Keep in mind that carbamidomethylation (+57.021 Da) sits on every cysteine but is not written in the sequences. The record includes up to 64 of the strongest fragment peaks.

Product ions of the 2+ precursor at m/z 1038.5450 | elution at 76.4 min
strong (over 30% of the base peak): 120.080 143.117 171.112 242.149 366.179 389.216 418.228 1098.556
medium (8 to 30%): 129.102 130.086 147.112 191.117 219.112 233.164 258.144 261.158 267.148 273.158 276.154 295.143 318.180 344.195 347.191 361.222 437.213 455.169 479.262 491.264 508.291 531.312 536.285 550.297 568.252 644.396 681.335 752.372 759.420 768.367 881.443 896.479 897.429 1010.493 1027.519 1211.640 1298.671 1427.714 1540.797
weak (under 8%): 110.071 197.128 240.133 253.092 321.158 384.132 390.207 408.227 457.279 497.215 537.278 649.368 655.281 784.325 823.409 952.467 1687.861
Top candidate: AVAFFLESIAMHDIIAAEK (prob. 0.99)
Modified residues: none
Formula: C96H150N22O27S
Calculated mass: 2075.0761 Da
Precursor error: -0.3 ppm
Intensity explained: 80%
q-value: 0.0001
Order taken from the database: A1-V2
Peak annotations: 242.149 is b3 | 171.112 is b2 | 120.080 is F immonium | 366.179 is int(AFF) | 418.228 is y4 | 389.216 is b4 | 143.117 is a2 | 1098.556 is y10 | 361.222 is a4 | 1298.671 is y12 | 896.479 is y8 | 347.191 is y3 | 147.112 is y1 | 219.112 is int(AF) | 1427.714 is y13 | 258.144 is y2-H2O | 531.312 is y5 | 1027.519 is y9 | 295.143 is int(FF) | 479.262 is int(AFFL) | 191.117 is int(AF-CO) | 276.154 is y2 | 536.285 is b5 | 129.102 is y1-H2O | 759.420 is y7 | 508.291 is a5 | 1540.797 is y14 | 318.180 is int(VAF) | 644.396 is y6 | 267.148 is int(FF-CO) | 130.086 is y1-NH3 | 1010.493 is y9-NH3 | 455.169 is int(AMHD) | 1211.640 is y11 | 261.158 is int(FL) | 233.164 is int(FL-CO) | 110.071 is H immonium | 253.092 is int(HD) | 649.368 is b6 | 1687.861 is y15 | 408.227 is int(FFL) | 497.215 is int(MHDI) | 384.132 is int(MHD)

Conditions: Sample species: Homo sapiens. The sample: strain: HEK293T; material: nuclear extract pull-down; extract: mononucleosome pull-down, in-gel digest; bait: H2AK119ub1 mononucleosome and unmodified H2A mononucleosome mixed. enzyme=trypsin. Spectra from Q Exactive, fragmentation method HCD.